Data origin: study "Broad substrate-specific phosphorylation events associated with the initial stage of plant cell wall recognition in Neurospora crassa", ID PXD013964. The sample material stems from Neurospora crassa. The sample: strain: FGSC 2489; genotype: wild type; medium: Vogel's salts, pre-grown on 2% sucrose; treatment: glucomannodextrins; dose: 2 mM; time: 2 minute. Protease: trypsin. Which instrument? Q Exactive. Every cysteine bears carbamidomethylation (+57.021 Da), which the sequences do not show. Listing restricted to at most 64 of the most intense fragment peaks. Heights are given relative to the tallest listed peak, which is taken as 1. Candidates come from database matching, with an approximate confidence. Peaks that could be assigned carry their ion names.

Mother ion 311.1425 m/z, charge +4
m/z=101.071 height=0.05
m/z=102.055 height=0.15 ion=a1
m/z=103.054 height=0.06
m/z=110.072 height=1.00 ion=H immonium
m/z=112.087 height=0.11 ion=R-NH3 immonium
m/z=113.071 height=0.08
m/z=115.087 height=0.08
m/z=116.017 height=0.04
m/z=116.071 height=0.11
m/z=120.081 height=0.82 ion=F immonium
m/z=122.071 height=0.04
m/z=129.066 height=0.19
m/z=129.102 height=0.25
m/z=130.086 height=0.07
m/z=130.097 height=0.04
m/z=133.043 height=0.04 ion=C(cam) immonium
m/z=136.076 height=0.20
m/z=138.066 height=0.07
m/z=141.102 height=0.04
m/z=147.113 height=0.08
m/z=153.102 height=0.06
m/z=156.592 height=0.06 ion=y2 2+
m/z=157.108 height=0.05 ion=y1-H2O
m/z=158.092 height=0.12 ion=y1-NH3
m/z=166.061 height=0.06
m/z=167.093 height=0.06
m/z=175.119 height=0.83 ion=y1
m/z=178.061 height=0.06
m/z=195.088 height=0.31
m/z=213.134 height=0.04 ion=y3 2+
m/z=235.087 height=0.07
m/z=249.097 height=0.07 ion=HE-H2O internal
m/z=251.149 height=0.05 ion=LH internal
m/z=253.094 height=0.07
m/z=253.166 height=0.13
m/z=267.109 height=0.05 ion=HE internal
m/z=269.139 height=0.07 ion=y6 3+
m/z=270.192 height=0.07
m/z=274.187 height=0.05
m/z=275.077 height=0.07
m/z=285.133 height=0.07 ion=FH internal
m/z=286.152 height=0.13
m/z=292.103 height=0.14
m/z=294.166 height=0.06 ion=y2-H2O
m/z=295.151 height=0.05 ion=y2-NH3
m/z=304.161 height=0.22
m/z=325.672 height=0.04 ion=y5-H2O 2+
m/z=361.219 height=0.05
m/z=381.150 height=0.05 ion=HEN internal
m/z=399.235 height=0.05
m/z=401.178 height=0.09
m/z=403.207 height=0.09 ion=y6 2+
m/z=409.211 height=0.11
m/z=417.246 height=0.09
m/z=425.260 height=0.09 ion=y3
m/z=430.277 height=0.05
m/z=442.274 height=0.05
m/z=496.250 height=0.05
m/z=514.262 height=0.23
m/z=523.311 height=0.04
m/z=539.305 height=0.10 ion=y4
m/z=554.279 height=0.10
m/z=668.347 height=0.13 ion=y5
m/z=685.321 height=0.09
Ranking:
#1 ECFHENLHR (0.99)
Monoisotopic mass: 1240.5407 Da
Error: +0.1 ppm
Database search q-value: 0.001
Protein match: Endosomal P24B protein (NCU08339, Q7SGS3)
Protein positions: 32-40
Taxon: Neurospora crassa
Observed mass: 1240.541 Da
Order not shown by the fragments: E1-F3